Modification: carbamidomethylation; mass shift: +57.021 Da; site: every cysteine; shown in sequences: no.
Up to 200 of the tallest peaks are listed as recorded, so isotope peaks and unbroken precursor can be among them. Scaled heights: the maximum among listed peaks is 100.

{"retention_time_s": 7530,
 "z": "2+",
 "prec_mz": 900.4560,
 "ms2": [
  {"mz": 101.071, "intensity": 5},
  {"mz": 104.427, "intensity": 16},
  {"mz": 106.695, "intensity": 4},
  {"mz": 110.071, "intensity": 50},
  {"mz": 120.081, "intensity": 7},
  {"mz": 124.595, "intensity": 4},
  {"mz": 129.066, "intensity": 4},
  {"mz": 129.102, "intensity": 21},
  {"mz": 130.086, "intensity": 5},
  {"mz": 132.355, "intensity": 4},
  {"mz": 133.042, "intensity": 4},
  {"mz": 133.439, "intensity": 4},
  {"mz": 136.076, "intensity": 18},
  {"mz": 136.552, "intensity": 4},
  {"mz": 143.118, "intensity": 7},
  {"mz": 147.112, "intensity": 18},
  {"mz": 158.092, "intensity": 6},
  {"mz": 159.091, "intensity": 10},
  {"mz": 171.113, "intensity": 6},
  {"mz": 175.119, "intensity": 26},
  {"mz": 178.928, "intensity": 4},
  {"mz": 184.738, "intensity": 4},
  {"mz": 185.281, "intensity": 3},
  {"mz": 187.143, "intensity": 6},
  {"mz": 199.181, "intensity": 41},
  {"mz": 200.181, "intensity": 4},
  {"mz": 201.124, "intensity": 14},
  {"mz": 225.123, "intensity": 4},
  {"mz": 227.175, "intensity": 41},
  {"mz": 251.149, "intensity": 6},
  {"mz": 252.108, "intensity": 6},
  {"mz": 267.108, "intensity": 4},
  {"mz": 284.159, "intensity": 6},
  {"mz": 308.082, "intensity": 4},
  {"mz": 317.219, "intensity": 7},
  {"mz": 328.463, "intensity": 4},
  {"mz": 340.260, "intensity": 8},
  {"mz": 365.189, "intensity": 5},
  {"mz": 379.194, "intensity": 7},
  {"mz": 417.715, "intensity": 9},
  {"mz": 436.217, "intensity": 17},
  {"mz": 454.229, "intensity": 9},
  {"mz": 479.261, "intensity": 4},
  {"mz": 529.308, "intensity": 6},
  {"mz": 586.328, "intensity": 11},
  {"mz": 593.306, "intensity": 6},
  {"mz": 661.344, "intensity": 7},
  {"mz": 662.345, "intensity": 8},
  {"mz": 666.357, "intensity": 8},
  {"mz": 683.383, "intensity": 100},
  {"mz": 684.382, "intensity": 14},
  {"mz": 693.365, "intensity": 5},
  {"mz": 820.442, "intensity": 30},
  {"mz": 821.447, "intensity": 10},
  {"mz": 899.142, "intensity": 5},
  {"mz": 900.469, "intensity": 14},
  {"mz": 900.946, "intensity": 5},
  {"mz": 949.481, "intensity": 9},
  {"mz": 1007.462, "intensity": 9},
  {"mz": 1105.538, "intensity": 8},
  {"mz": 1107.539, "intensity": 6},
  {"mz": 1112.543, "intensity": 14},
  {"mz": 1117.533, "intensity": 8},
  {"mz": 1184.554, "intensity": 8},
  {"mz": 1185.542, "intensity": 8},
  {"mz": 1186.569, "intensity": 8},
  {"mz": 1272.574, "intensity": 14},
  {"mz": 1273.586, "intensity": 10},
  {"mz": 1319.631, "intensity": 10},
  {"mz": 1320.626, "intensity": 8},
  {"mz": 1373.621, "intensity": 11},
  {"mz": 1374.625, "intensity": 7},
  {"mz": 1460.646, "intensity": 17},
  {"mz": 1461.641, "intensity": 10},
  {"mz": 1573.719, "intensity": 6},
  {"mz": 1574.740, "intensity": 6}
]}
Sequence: LLLSTCYEHPGPASVR (firm, 99%)
Formula: C79H126N22O24S
Calculated mass: 1798.9036 Da
Bond coverage: 11 of 15
Protein's organism: Bordetella bronchiseptica
Observed mass: 1798.897 Da
Stretches of unproven order: P12-V15
Annotation:
110.071 → H immonium
133.042 → C(cam) immonium
136.076 → Y immonium
158.092 → y1-NH3
175.119 → y1
199.181 → a2
201.124 → int(LS)
227.175 → b2
267.108 → int(EH)
340.260 → b3
529.308 → y5
586.328 → y6
666.357 → y7-NH3
683.383 → y7
684.382 → y7 isotope
820.442 → y8
821.447 → y8 isotope
949.481 → y9
1112.543 → y10
1117.533 → b9
1272.574 → y11
1273.586 → y11 isotope
1373.621 → y12
1374.625 → y12 isotope
1460.646 → y13
1461.641 → y13 isotope
1573.719 → y14

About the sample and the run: This sample is of Bordetella bronchiseptica origin. Sample details: material: cells; medium: Stainer-Scholte medium. The proteins underwent trypsin digestion. Note that the instrument was Q Exactive.